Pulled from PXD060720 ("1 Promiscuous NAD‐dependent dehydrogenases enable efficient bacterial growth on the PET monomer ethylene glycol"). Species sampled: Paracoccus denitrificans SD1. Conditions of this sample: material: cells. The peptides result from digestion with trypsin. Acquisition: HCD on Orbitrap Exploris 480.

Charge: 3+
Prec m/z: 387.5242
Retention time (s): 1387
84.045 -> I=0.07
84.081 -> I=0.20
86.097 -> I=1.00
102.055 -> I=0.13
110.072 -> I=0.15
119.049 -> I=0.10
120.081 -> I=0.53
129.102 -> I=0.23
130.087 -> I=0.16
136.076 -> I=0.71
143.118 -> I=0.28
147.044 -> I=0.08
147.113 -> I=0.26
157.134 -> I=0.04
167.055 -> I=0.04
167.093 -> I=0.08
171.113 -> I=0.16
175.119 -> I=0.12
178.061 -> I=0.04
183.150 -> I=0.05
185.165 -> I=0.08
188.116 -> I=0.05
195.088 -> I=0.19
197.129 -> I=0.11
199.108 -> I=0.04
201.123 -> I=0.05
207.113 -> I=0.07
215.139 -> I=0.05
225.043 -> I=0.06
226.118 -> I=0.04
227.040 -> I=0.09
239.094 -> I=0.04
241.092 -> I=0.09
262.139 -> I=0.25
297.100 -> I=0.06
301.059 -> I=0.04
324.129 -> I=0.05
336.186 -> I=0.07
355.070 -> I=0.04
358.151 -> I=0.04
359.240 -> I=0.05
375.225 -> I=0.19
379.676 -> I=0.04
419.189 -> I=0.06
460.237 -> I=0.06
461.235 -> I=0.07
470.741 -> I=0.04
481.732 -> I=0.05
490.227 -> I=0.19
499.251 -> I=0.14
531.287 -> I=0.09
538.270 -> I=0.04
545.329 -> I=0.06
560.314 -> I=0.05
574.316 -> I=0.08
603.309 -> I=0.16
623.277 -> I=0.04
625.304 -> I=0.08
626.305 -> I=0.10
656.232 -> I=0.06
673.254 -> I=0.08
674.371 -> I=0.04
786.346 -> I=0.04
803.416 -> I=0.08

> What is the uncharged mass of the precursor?
1159.551 Da, i.e. (m/z − 1.00728) × 3.

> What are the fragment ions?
[(147.113, "y1"), (262.139, "y2"), (375.225, "y3"), (188.116, "y3 2+"), (545.329, "y5"), (674.371, "y6"), (803.416, "y7"), (470.741, "y8 2+"), (499.251, "y9 2+"), (358.151, "b3"), (673.254, "b6"), (786.346, "b7"), (129.102, "y1-H2O"), (130.087, "y1-NH3"), (143.118, "internal-GL-CO"), (167.093, "internal-GH-CO"), (171.113, "internal-GL"), (195.088, "internal-GH"), (324.129, "internal-GHE"), (84.045, "imm. E-H2O"), (84.081, "imm. K-NH3"), (86.097, "imm. L/I"), (102.055, "imm. E"), (110.072, "imm. H"), (136.076, "imm. Y")]

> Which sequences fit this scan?
YGHEEGLLDK
Confidence: confident, 99%
Lower-ranked matches: none

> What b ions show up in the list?
b3, b6 and b7.